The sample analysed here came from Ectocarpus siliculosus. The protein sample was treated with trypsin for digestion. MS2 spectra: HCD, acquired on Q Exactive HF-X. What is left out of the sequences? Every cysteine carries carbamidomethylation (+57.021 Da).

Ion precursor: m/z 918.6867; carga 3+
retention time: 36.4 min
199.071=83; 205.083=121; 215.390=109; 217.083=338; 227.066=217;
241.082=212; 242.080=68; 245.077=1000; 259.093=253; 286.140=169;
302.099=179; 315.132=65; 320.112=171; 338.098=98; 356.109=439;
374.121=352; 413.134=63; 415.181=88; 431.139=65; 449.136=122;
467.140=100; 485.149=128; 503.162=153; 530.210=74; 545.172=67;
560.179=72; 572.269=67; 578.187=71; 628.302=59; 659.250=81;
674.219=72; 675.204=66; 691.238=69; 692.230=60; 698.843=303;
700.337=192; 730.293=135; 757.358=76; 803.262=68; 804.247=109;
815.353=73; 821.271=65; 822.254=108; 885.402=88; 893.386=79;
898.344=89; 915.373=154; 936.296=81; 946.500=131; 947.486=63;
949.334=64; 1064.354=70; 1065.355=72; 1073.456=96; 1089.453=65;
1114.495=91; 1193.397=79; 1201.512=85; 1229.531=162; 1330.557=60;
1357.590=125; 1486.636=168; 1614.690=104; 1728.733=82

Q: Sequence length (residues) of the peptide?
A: Its length is 27 residues.

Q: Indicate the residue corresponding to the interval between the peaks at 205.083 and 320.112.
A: The distance between the peaks is 115.029, which fits the residue mass of aspartate (D), 115.027.

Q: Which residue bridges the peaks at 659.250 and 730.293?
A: The spacing comes out at 71.043. That corresponds to alanine (A), residue mass 71.037.

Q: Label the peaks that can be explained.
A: y2 +EG 205.083; y3 +D 320.112; y5 +EE 578.187; y7 +DE 822.254; b3 +GVE 286.140; b4 +E 415.181; b5 +D 530.210; b6 +E 659.250; b7 +A 730.293; b9 +NA 915.373; b11 +KA 1114.495; b12 +D 1229.531; b14 +GA 1357.590; b15 +E 1486.636; b17 +GA 1614.690; b18 +N 1728.733; b19 2+ +G 893.386; y3-H2O 302.099; y4-H2O 431.139; y5-H2O 560.179; y7-H2O 804.247; y11-H2O 1193.397; b9-NH3 898.344; internal EAN 315.132; internal EED-H2O 356.109; internal EED 374.121; internal GM(+15.99)DE 449.136; internal EEDE 503.162

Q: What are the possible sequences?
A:
* GVEEDEANAKADGAEGANGM(+15.99)DEEEDEG (99%)

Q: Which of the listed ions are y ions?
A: y2, y3, y5 and y7.

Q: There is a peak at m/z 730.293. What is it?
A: What appears at m/z 730.293 is b7, namely the first 7 residues (GVEEDEA), charge 1+.